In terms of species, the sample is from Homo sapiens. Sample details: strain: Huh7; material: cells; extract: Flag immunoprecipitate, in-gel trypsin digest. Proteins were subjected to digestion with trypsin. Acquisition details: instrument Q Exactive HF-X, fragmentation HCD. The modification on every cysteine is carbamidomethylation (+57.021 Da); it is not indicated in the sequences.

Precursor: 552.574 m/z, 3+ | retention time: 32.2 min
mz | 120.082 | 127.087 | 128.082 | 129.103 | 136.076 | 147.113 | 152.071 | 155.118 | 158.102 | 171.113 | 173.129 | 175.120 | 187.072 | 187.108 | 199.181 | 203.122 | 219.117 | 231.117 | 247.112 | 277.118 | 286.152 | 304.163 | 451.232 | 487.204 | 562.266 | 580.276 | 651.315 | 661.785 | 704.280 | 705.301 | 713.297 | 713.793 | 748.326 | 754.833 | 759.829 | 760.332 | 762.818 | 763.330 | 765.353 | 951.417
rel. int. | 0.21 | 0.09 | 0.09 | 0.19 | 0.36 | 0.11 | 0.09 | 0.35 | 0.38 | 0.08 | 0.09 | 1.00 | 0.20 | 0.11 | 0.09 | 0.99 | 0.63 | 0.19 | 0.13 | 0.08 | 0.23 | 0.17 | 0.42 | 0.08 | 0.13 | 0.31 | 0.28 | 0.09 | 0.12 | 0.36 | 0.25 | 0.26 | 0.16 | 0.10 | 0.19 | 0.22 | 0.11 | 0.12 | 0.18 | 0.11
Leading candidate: M(ox)VSSYVGENAEFER and a sodium ion in place of a proton (+21.982 Da), position not fixed by the fragments
Estimated confidence: high, 90%
Competing matches: none
Source protein: Succinyl-CoA:3-ketoacid coenzyme A transferase 1, mitochondrial (OXCT1, P55809); Residues: 111-124; Protein's organism: Homo sapiens; Observed mass: 1654.700 Da
Assignments:
120.082 imm. F
136.076 imm. Y
175.120 y1
187.108 int. VS
219.117 a2
247.112 b2
277.118 int. EF
286.152 y2-H2O
304.163 y2
451.232 y3
487.204 y8(2+)
562.266 y4-H2O
580.276 y4
651.315 y5
661.785 y11(2+)
705.301 y12(2+)
748.326 y6-NH3
754.833 y13(2+)
765.353 y6